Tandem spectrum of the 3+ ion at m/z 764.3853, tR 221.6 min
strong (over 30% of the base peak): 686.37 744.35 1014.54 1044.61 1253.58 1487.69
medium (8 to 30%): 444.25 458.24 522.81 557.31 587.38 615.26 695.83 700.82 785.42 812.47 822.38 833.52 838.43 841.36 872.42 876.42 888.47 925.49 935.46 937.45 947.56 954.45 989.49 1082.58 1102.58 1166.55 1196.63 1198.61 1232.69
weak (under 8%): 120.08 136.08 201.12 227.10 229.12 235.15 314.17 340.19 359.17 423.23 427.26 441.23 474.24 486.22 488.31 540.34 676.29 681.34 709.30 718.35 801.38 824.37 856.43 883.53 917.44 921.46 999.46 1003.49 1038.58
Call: none found

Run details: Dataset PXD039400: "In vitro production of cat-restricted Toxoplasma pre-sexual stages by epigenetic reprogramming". Species in the dataset: Homo sapiens and Toxoplasma gondii RH. Conditions of this sample: strain: RH AP2XII-1 mAID / AP2XI-2 mAID; material: infected human foreskin fibroblast cells; genotype: AP2XII-1 and AP2XI-2 conditional double knockdown (auxin-inducible degron); treatment: indole-3-acetic acid (AP2 depletion); time: 48 h; medium: DMEM with 10% fetal bovine serum. Protease: trypsin. Instrument = Q Exactive HF.